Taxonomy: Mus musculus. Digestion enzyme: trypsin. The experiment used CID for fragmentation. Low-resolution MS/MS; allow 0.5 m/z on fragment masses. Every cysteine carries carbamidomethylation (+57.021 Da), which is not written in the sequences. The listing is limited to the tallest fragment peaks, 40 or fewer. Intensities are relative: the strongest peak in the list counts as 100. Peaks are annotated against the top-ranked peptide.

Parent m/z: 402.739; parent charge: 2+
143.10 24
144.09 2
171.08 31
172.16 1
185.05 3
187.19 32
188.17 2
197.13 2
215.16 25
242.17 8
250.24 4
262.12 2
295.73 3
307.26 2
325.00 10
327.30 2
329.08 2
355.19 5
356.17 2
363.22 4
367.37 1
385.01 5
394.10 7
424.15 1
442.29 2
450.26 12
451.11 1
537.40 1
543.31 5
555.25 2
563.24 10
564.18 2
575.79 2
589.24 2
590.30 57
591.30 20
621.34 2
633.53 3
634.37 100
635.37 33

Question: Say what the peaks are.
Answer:
| m/z | ion |
|---|---|
| 250.24 | y2 |
| 590.30 | y5 |
| 295.73 | y5^2 |
| 215.16 | b2 |
| 555.25 | b5 |
| 634.37 | b6-18 |
| 187.19 | a2 |
| 591.30 | y5 iso1 |
| 635.37 | b6-18 iso1 |

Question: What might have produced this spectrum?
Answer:
1. TLPWGPK(+6) - 85%